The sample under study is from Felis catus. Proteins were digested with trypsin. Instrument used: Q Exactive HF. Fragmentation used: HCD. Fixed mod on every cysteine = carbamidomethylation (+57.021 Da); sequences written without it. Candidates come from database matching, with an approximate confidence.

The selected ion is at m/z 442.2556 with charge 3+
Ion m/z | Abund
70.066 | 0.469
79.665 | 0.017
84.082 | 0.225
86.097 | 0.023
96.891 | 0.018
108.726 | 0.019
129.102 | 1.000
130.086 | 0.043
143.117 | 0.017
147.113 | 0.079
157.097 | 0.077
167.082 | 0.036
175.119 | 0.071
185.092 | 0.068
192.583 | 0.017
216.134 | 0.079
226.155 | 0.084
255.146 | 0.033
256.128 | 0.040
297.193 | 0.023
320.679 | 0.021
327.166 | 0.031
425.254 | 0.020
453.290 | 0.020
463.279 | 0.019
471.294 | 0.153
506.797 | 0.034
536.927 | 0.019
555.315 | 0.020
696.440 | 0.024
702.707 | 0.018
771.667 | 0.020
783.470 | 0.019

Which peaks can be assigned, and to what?
y1 147.113 | y5 471.294 | y7 696.440 | y8 783.470 | y10++ 463.279 | y11++ 506.797 | y12++ 555.315 | b2 216.134 | b3++ 157.097 | y1-H2O 129.102 | y1-NH3 130.086 | internal PSA 256.128 | internal PSAA 327.166 | imm. P 70.066 | imm. K-NH3 84.082 | imm. L/I 86.097

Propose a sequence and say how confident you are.
SKPSAASPKPGGLK
P(correct): 99%
Alternatives: -

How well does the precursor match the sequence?
The m/z calculates to 442.2576, so the error is -4.6 ppm.

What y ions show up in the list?
y1, y5, y7, y8, y10, y11 and y12.